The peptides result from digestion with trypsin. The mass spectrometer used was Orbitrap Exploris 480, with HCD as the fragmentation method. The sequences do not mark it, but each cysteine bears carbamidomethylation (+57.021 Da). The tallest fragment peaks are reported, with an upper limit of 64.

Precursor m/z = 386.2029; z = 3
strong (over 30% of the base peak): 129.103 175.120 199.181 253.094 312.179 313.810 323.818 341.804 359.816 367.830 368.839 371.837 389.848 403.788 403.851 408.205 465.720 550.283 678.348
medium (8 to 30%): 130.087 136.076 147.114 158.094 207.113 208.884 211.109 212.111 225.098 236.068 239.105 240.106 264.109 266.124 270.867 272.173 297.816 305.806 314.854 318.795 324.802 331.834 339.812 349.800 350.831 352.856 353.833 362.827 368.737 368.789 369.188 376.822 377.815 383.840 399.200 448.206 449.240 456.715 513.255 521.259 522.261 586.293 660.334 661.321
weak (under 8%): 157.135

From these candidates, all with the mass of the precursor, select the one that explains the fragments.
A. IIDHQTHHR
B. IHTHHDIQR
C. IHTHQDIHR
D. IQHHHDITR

Pick A, IIDHQTHHR. The number of matched b and y ions is 8 for A, 2 for B, 3 for C and 2 for D.

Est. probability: 0.99
Interpreted peaks: 158.094 y1-NH3; 175.120 y1; 199.181 a2; 312.179 y2; 399.200 y6-H2O(2+); 408.205 y6(2+); 449.240 y3; 456.715 y7-H2O(2+); 465.720 y7(2+); 513.255 y8-H2O(2+); 522.261 y8(2+); 550.283 y4; 660.334 y5-H2O; 661.321 y5-NH3; 678.348 y5